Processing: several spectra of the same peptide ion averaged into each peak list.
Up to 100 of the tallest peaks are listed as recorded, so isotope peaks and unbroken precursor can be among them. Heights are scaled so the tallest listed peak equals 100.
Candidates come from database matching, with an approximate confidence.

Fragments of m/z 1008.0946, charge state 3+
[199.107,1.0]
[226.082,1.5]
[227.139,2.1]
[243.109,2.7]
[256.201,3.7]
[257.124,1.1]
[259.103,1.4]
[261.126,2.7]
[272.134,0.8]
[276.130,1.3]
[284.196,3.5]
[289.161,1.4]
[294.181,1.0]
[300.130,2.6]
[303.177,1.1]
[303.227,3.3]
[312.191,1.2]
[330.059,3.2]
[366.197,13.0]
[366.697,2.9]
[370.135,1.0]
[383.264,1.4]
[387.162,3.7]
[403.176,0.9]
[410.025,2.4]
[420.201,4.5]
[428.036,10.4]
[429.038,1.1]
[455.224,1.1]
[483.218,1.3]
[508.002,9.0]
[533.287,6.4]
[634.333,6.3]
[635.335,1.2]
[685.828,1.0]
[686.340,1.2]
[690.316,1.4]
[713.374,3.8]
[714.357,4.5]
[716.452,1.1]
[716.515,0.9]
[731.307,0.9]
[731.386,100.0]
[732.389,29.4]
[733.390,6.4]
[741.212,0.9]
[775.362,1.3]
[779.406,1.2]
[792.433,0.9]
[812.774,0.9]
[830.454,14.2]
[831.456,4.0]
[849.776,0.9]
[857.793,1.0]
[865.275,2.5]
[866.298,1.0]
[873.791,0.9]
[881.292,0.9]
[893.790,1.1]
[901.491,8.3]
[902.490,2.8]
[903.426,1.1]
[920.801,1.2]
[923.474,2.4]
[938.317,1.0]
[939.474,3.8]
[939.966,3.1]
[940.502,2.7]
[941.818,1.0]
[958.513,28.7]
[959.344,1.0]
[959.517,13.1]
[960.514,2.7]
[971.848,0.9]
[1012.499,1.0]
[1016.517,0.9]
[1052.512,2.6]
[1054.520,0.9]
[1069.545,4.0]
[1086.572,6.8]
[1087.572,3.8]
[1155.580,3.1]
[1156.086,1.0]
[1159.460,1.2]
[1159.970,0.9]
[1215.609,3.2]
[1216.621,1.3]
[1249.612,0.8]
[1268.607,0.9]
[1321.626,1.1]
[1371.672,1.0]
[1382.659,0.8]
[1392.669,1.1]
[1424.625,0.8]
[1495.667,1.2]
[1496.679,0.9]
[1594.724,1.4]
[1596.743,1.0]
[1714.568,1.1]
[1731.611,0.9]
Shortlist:
* SC(cam)GHC(cam)DTC(cam)ISGNQINCEQGAVPTIMNR (0.90)
Molecular formula: C117H192N40O44S5 | Calculated monoisotopic mass: 3021.2620 Da | Matched intensity: 73% | Stretches of unproven order: S1-C16, N26-R27
Fragment assignments:
- 289.16: y2
- 420.20: y3
- 533.29: y4
- 634.33: y5
- 731.39: y6
- 366.20: y6^2+
- 830.45: y7
- 901.49: y8
- 958.51: y9
- 1086.57: y10
- 1215.61: y11
- 272.13: y2-17
- 403.18: y3-17
- 713.37: y6-18
- 714.36: y6-17
- 940.50: y9-18
- 1069.55: y10-17
- 199.11: PT internal
- 243.11: NQ internal
- 257.12: QGA internal
- 259.10: SGN internal
- 294.18: PTI-18 internal
- 300.13: GNQ internal
- 312.19: PTI internal
- 387.16: SGNQ internal
- 366.70: y6^2+ 13C
- 635.34: y5 13C
- 732.39: y6 13C
- 733.39: y6 13C2
- 831.46: y7 13C
- 902.49: y8 13C
- 959.52: y9 13C
- 960.51: y9 13C2
- 1087.57: y10 13C
- 1216.62: y11 13C

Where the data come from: The sample comes from Escherichia coli. Fragmentation by HCD.